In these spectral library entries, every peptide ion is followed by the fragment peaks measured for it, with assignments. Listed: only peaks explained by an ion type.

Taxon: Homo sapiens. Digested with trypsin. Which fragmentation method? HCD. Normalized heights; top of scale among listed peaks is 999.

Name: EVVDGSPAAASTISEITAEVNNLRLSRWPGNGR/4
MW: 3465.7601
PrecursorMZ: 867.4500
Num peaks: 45
141.103 40 internal-PA-CO
169.098 68 internal-PA
201.124 348 a2
211.108 75 b2-H2O
215.104 94 internal-VD
229.119 281 b2
240.135 74 internal-PAA
242.078 29 internal-DGS-H2O
260.088 36 internal-DGS
272.125 62 internal-VDG
310.177 74 b3-H2O
311.174 51 internal-PAAA
313.151 38 internal-GSPA
328.188 31 b3
359.157 36 internal-VDGS
425.205 46 b4-H2O
482.226 28 b5-H2O
569.259 52 b6-H2O
587.268 35 b6
757.068 30 y20+++
819.947 26 y14++
828.441 35 y22+++
857.454 112 y23+++
881.135 131 y24+++
904.816 166 y25+++
928.496 94 y26+++
960.850 999 y27+++
970.518 41 y17++
989.861 105 b28+++
1008.868 209 y29+++
1027.055 25 y18++
1027.558 35 y18++ 13C
1041.204 27 b30+++
1041.536 57 b30+++ 13C
1047.210 280 y30+++
1080.235 177 y31+++
1091.577 25 y19++
1126.584 47 y20-NH3++
1135.096 99 y20++
1191.639 38 y21++
1242.184 27 y22++
1277.175 33 y23-NH3++
1285.687 71 y23++
1321.209 53 y24++
1356.723 39 y25++
How sure: firm